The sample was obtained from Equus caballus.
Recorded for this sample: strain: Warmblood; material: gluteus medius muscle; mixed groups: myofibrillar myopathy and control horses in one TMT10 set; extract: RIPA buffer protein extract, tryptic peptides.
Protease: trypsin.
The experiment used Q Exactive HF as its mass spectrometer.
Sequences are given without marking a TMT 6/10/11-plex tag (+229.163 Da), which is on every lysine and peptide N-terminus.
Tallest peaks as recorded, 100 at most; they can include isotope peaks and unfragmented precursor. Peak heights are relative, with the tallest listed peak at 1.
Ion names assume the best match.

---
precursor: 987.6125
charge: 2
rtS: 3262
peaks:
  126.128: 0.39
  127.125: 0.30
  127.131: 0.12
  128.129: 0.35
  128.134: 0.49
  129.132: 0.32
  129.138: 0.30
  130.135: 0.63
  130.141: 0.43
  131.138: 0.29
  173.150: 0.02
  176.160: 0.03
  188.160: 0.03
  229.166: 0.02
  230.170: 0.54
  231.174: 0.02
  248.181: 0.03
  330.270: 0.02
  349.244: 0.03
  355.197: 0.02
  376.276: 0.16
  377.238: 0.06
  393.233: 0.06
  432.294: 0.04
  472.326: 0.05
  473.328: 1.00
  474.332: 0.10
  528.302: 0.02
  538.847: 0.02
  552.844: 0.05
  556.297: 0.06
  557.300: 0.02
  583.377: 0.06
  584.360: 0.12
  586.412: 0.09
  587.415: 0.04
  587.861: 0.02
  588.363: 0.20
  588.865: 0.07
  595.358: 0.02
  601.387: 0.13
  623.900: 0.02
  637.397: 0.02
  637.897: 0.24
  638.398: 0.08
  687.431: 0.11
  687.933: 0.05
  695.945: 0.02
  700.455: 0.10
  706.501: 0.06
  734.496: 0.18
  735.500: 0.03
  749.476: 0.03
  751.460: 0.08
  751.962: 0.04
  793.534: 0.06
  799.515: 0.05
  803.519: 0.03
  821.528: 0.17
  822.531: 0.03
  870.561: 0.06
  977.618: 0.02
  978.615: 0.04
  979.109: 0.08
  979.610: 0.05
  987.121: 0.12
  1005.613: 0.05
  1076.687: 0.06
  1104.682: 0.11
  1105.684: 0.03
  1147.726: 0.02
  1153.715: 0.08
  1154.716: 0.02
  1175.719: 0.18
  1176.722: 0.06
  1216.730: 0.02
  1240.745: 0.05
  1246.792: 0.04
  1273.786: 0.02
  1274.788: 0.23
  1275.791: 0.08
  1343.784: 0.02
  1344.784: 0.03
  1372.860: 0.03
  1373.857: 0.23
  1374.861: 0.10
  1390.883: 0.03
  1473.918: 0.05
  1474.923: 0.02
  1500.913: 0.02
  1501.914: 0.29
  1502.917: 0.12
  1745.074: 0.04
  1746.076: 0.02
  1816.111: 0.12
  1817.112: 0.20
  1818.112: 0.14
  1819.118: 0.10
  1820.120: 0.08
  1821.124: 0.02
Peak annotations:
126.13,reporter ion
127.13,reporter ion
127.13,reporter ion
128.13,reporter ion
128.13,reporter ion
129.13,reporter ion
129.14,reporter ion
130.14,reporter ion
130.14,reporter ion
131.14,reporter ion
230.17,tag ion
231.17,tag ion iso1
349.24,a1
355.20,internal PSVA
376.28,y1
377.24,b1
473.33,y2
474.33,y2 iso1
552.84,b6(2+)
583.38,y3-18
584.36,y3-17
588.36,b7(2+)
588.87,b7(2+) iso1
601.39,y3
637.90,b8(2+)
638.40,b8(2+) iso1
687.43,b9(2+)
687.93,b9(2+) iso1
700.46,y4
706.50,a2
734.50,b2
735.50,b2 iso1
751.46,b10(2+)
751.96,b10(2+) iso1
793.53,a3
803.52,b3-18
821.53,b3
822.53,b3 iso1
870.56,y6
977.62,a5
978.62,precursor-18(2+)
979.11,precursor-17(2+)
979.61,precursor-17(2+) iso1
1005.61,b5
1076.69,a6
1104.68,b6
1105.68,b6 iso1
1147.73,a7
1153.72,y9
1154.72,y9 iso1
1175.72,b7
1176.72,b7 iso1
1240.75,y10
1246.79,a8
1274.79,b8
1275.79,b8 iso1
1373.86,b9
1374.86,b9 iso1
1473.92,a10
1474.92,a10 iso1
1501.91,b10
1502.92,b10 iso1
Proposed peptide: FKSPSVAVVQPK [99%]
Modified residues: only the fixed ones | Calculated mass: 1973.2282 Da | Error: -9.0 ppm | Cleavages seen: 10 of 11 | Neutral mass: 1973.210 Da